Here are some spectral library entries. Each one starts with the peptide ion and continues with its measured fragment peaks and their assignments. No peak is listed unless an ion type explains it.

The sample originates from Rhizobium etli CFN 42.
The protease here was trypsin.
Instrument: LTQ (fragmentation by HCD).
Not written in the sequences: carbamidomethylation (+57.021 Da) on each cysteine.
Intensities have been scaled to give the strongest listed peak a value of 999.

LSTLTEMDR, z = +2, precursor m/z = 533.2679
173.129	199	a2
175.120	464	y1
201.124	161	b2
284.162	311	b3-H2O
421.189	145	y3
424.205	447	y7-H2O^2
524.267	162	precursor-H2O^2
550.232	203	y4
651.279	999	y5
764.364	384	y6
865.412	618	y7
934.437	66	y8-H2O
952.445	513	y8
Probability: 0.99

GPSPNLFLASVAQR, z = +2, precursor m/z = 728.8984
120.082	50	immonium F
127.087	190	a2
155.083	146	b2
175.120	194	y1
212.104	365	PN internal
224.104	60	b3-H2O
242.115	138	b3
325.189	274	PNL internal
374.217	119	y3
436.185	75	b5-NH3
472.257	99	PNLF internal
473.290	52	y4
549.269	69	b6-NH3
560.318	309	y5
566.296	67	b6
608.349	205	y11^2
631.356	579	y6
744.440	736	y7
891.509	999	y8
1004.594	395	y9
1118.638	232	y10
1215.691	367	y11
1302.724	279	y12
Probability: 0.99

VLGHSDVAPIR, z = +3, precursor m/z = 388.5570
110.072	344	immonium H
158.093	130	y1-NH3
167.093	125	GH-CO internal
175.120	999	y1
185.166	251	a2
193.132	143	y3^2
195.089	279	GH internal
282.121	52	GHS internal
288.204	151	y2
308.173	134	LGH internal
368.231	109	y3-NH3
385.257	613	y3
397.148	106	GHSD internal
447.745	233	y8^2
456.295	250	y4
467.254	92	y9-H2O^2
476.255	130	y9^2
523.793	68	y10-H2O^2
532.797	95	y10^2
555.363	281	y5
609.302	186	b6
670.391	224	y6
708.370	91	b7
739.412	55	y7-H2O
757.423	689	y7
Probability: 0.99

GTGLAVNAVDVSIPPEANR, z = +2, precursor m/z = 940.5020
175.120	191	y1
186.125	81	VN-CO internal
198.088	51	b3-H2O
201.124	43	SI internal
214.119	46	VN internal
289.160	45	y2
301.188	41	a4
329.183	41	b4
360.201	67	y3
372.226	62	a5
382.210	73	b5-H2O
400.222	68	b5
481.280	75	b6-H2O
586.299	66	y5
596.306	40	b7-NH3
666.319	88	y6-NH3
667.342	63	b8-NH3
683.350	999	y6
766.416	42	b9-NH3
796.435	72	y7
883.470	217	y8
982.537	202	y9
1097.564	340	y10
1196.633	220	y11
1267.673	133	y12
1381.712	345	y13
1480.782	83	y14
1551.816	60	y15
Probability: 0.99

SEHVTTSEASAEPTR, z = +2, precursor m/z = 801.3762
110.072	121	immonium H
175.120	42	y1
209.141	71	HV-CO internal
237.136	109	HV internal
336.132	115	b3-H2O
338.184	17	HVT internal
354.143	595	b3
356.194	22	y3-NH3
373.221	137	y3
425.217	89	a4
453.211	261	b4
502.267	13	y4
536.251	22	b5-H2O
554.261	107	b5
637.293	31	b6-H2O
655.302	13	b6
660.335	49	y6
693.339	224	y13^2
731.373	80	y7
757.851	13	y14^2
792.376	55	precursor-H2O^2
792.874	59	precursor-NH3^2
860.414	86	y8
942.417	15	b9
947.450	194	y9
1030.480	19	y10-H2O
1048.494	274	y10
1131.533	41	y11-H2O
1149.543	999	y11
1229.529	36	b12
1248.614	366	y12
1385.654	15	y13
Probability: 0.99

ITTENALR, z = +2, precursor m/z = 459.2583
158.093	19	y1-NH3
175.109	16	TT-CO internal
175.120	170	y1
185.093	29	TT-H2O internal
187.145	321	a2
197.130	62	b2-H2O
203.104	50	TT internal
215.140	184	b2
231.099	29	TE internal
288.204	58	y2
298.178	29	b3-H2O
343.187	41	y6-H2O^2
359.242	42	y3
416.179	22	TENA internal
456.259	27	y4-NH3
473.285	239	y4
584.315	22	y5-H2O
602.328	235	y5
685.365	28	y6-H2O
686.353	23	y6-NH3
703.376	999	y6
786.414	51	y7-H2O
804.425	670	y7
Probability: 0.99